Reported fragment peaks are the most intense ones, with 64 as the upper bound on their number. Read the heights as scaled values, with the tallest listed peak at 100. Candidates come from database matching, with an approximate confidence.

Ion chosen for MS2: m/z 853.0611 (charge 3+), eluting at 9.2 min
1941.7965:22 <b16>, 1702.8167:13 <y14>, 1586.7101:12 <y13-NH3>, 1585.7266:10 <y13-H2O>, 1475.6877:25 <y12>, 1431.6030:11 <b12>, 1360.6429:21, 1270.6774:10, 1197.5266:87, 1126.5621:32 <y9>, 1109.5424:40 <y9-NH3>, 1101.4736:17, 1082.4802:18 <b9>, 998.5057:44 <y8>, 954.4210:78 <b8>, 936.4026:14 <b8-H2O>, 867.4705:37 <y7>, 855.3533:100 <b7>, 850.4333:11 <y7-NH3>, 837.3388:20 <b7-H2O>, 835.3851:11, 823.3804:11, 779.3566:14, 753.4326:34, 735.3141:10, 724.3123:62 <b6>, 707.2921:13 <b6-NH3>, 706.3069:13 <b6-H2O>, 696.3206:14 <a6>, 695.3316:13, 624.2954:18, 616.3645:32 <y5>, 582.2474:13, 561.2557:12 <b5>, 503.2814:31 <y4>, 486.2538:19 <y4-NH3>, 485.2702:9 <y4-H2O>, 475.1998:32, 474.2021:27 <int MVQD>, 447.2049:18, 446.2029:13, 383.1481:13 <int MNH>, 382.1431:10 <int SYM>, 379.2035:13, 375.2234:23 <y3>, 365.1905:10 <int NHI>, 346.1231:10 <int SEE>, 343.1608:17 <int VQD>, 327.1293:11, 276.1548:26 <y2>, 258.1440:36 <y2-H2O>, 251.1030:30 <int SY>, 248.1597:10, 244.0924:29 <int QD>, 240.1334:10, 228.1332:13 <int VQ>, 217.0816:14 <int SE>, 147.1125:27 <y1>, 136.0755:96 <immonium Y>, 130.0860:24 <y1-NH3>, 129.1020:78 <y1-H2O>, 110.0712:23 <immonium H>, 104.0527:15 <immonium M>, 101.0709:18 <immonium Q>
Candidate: KSEESYMVQDYAQMNHIQVEK
Confidence in the match: 99%
Other contenders: none found
Molecular formula: C109H169N29O38S2 | Monoisotopic mass: 2556.1625 Da | Precursor error: -0.4 ppm | Matched intensity: 77% | Bonds covered: 13 of 20 | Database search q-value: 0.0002 | Neutral mass: 2556.161 Da

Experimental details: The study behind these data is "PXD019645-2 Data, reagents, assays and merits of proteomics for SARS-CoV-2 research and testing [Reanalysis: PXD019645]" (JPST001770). Proteins were proteolysed with trypsin. The instrument in this experiment was Orbitrap Fusion Lumos.